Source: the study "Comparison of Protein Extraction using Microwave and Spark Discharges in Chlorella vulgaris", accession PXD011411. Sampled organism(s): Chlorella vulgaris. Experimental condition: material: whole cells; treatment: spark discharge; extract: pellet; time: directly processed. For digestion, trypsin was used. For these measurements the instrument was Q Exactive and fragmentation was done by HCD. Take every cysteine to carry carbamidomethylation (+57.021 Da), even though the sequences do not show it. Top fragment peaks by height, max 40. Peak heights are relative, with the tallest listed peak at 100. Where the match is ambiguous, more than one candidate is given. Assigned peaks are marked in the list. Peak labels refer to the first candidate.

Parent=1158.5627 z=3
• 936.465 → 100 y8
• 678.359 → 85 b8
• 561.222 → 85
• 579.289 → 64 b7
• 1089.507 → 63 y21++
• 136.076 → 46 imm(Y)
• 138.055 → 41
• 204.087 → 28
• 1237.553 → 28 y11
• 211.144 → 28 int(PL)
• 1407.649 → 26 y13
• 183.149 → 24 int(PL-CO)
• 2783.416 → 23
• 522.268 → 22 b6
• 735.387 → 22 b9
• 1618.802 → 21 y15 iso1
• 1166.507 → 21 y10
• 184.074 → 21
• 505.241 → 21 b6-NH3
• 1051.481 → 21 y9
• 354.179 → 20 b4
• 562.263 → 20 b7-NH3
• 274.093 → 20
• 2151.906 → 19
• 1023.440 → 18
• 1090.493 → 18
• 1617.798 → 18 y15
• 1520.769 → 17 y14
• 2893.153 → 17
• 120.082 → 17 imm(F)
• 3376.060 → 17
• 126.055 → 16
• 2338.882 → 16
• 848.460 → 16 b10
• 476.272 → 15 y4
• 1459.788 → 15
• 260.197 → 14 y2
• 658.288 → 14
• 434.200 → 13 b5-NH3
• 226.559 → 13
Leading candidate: [Delta:H(2)C(2)]-VNGGPAGVGLDAVYPGGSFDPLGLADDPDTFSELK, 0.40
Observed mass: 3472.666 Da